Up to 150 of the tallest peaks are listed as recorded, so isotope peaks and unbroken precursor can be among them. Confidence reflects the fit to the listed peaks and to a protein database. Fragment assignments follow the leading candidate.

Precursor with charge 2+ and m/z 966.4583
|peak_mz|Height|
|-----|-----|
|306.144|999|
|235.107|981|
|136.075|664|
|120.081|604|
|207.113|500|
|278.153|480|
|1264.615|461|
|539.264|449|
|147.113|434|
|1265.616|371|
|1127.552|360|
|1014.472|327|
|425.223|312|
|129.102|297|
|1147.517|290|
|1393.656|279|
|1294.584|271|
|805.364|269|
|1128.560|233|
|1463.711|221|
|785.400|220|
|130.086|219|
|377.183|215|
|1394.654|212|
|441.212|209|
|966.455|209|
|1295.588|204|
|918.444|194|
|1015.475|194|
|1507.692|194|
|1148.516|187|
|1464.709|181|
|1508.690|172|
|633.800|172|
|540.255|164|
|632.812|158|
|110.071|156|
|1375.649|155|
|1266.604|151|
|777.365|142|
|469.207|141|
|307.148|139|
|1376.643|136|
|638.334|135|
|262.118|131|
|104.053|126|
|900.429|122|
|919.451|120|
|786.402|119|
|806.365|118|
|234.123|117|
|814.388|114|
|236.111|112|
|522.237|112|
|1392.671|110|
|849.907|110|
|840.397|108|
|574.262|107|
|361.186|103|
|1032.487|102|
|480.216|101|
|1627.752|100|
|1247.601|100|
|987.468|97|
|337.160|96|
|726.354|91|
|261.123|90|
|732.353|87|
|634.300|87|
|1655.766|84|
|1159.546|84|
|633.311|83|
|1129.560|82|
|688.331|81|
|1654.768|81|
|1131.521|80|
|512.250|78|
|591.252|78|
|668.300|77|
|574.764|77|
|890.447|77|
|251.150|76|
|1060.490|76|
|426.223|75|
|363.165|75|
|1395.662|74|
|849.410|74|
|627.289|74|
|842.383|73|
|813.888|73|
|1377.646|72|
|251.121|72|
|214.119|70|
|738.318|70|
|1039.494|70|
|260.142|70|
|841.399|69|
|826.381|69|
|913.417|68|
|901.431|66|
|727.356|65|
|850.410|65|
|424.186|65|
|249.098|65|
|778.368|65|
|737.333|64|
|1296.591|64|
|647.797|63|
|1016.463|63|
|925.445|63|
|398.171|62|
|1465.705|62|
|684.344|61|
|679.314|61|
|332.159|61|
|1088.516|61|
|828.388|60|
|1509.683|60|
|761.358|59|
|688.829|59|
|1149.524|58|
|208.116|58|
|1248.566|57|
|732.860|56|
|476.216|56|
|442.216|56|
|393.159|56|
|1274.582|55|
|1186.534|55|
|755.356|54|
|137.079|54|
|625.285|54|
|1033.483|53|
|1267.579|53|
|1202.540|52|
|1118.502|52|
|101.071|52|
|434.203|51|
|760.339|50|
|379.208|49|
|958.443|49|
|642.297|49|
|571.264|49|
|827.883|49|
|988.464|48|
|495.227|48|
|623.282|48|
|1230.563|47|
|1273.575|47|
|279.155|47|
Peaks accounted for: 101.071: imm(Q) | 104.053: imm(M) | 110.071: imm(H) | 120.081: imm(F) | 129.102: y1-H2O | 130.086: y1-NH3 | 136.075: imm(Y) | 137.079: imm(Y) isotope | 147.113: y1 | 207.113: a2 | 208.116: a2 isotope | 214.119: int. VN | 234.123: int. NF-CO | 235.107: b2 | 236.111: b2 isotope | 251.150: int. HL | 260.142: y2-H2O | 261.123: y2-NH3 | 262.118: int. NF | 278.153: y2 | 279.155: y2 isotope | 306.144: b3 | 307.148: b3 isotope | 337.160: int. AQH | 361.186: int. FVN | 363.165: int. YAQ | 377.183: int. AAYA | 379.208: int. QHL | 393.159: int. NFM | 425.223: y3 | 426.223: y3 isotope | 434.203: int. AYAQ | 441.212: a4 | 442.216: a4 isotope | 469.207: b4 | 476.216: int. NDFV | 480.216: int. HLND | 522.237: b5-H2O | 539.264: y4 | 574.262: b10++ | 574.764: b10++ isotope | 632.812: y10++ | 633.311: y10++ isotope | 638.334: y5 | 647.797: b11++ | 668.300: b6 | 688.331: b12-H2O++ | 688.829: b12-H2O++ isotope | 732.353: y12++ | 732.860: y12++ isotope | 777.365: a7 | 778.368: a7 isotope | 785.400: y6 | 786.402: y6 isotope | 805.364: b7 | 806.365: b7 isotope | 813.888: y13++ | 814.388: y13++ isotope | 827.883: b14++ | 828.388: b14++ isotope | 840.397: y14-H2O++ | 849.410: y14++ | 849.907: y14++ isotope | 850.410: y14++ 2nd isotope | 890.447: a8 | 900.429: y7 | 901.431: y7 isotope | 918.444: b8 | 919.451: b8 isotope | 966.455: precursor++ | 1014.472: y8 | 1015.475: y8 isotope | 1032.487: b9 | 1033.483: b9 isotope | 1127.552: y9 | 1128.560: y9 isotope | 1129.560: y9 2nd isotope | 1147.517: b10 | 1148.516: b10 isotope | 1149.524: b10 2nd isotope | 1264.615: y10 | 1265.616: y10 isotope | 1294.584: b11 | 1295.588: b11 isotope | 1296.591: b11 2nd isotope | 1375.649: b12-H2O | 1376.643: b12-H2O isotope | 1377.646: b12-H2O 2nd isotope | 1392.671: y11 | 1393.656: b12 | 1394.654: b12 isotope | 1395.662: b12 2nd isotope | 1463.711: y12 | 1464.709: y12 isotope | 1465.705: y12 2nd isotope | 1507.692: b13 | 1508.690: b13 isotope | 1509.683: b13 2nd isotope | 1654.768: b14 | 1655.766: b14 isotope
Putative IDs:
1) YAAYAQHLNDFVNFMK [99%]
Modified residues: none | Molecular formula: C90H126N22O24S | Precursor mass error: -0.8 ppm | Matched intensity: 83% | Backbone bonds with an ion: 14 of 15 | Neutral mass: 1930.902 Da | Residues whose order the peaks leave open: Y1-A2

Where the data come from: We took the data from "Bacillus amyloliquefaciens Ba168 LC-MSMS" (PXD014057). The sample was taken from Bacillus amyloliquefaciens. Sample conditions: strain: Ba168 (CGMCC 6462); material: culture supernatant proteins; medium: inorganic nitrogen medium (glucose, ammonium sulfate); time: 72 h; extract: ammonium sulfate precipitate, tryptic digest. Enzyme used for proteolysis: trypsin. Spectra from Q Exactive.